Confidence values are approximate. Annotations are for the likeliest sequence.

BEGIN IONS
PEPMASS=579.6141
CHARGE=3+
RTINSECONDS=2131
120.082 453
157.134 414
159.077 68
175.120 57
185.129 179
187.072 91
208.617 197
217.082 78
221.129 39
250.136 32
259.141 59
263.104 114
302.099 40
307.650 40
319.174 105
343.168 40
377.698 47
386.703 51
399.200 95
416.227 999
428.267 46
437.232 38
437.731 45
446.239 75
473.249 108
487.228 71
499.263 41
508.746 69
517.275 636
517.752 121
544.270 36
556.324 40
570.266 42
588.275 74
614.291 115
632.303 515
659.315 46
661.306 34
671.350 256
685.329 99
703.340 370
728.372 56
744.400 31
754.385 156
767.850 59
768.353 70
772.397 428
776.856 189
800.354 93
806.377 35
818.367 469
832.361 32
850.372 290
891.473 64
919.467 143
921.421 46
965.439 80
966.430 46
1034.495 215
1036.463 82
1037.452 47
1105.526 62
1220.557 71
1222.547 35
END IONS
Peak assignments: 175.120 y1+ | 319.174 y3+ | 416.227 y4+ | 208.617 y4++ | 517.275 y5+ | 259.141 y5++ | 632.303 y6+ | 703.340 y7+ | 818.367 y8+ | 965.439 y9+ | 776.856 y14++ | 185.129 b2+ | 428.267 b4+ | 556.324 b5+ | 671.350 b6+ | 772.397 b7+ | 386.703 b7++ | 919.467 b8+ | 1034.495 b9+ | 517.752 b9++ | 1105.526 b10+ | 1220.557 b11+ | 661.306 b12++ | 399.200 y4-NH3+ | 499.263 y5-H2O+ | 250.136 y5-H2O++ | 614.291 y6-H2O+ | 307.650 y6-H2O++ | 685.329 y7-H2O+ | 343.168 y7-H2O++ | 800.354 y8-H2O+ | 767.850 y14-H2O++ | 754.385 b7-H2O+ | 377.698 b7-H2O++ | 508.746 b9-H2O++ | 544.270 b10-H2O++ | 157.134 a2+ | 744.400 a7+ | 891.473 a8+ | 159.077 int DA-CO | 187.072 int DA | 217.082 int DT | 263.104 int FD | 302.099 int DAD | 487.228 int SRQD | 120.082 F immonium | 768.353 y14-H2O++ isotope
Sequence: ALSRQDTFDADTPGSR
ID confidence: 99%
Formula: C71H113N23O28
Theoretical neutral mass: 1735.8125 Da
Mass error: +4.6 ppm
Share of listed intensity explained: 87%
Bond coverage: 12 of 15
Protein match: Voltage-dependent L-type calcium channel subunit beta-1 (CACNB1, Q02641)
Organism: Homo sapiens
Neutral mass: 1735.820 Da
Order taken from the database: A1-L2, S3-R4, G14-S15

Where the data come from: Species of origin: Homo sapiens. The protein sample was treated with trypsin for digestion. Fragmentation was done with HCD.